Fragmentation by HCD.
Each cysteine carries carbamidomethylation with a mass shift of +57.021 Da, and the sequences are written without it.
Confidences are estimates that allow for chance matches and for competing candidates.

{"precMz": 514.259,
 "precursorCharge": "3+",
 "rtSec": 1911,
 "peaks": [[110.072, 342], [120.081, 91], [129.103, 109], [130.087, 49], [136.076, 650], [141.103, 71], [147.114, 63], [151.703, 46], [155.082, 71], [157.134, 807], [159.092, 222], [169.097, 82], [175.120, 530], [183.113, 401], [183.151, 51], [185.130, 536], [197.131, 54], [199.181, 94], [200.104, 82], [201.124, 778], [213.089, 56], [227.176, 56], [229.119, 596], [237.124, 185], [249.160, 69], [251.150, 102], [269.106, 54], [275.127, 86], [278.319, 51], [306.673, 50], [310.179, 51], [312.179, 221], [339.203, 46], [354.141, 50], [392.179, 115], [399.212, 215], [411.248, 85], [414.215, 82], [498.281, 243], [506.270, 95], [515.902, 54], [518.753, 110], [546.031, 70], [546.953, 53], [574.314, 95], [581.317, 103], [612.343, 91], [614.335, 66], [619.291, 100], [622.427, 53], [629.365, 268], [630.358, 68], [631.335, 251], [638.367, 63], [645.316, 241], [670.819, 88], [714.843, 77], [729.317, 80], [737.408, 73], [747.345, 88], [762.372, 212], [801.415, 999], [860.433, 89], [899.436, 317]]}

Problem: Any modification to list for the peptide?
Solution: None to report.

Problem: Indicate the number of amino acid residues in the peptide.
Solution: Number of residues: 12.

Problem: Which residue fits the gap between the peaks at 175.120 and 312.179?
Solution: Observed difference: 137.059. Matching residue: histidine (H). Residue mass: 137.059.

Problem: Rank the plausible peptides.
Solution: LDYIHHMGYVHR - very high

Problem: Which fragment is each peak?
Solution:
- 201.124: a2+
- 136.076: imm Y
- 229.119: b2+
- 175.120: y1+
- 110.072: imm H
- 899.436: y7+
- 631.335: y5+
- 312.179: y2+
- 762.372: y6+
- 518.753: y8++
- 574.314: y4+
- 411.248: y3+
- 414.215: int. YIH

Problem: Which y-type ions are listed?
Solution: y1, y2, y3, y4, y5, y6, y7 and y8.

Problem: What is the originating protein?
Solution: STE20-related kinase adapter protein alpha (STRADA, Q7RTN6), residues 183 to 194.

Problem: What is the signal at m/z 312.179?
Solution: Ion y2+ is the peak at m/z 312.179: the last 2 residues (HR), charge 1+.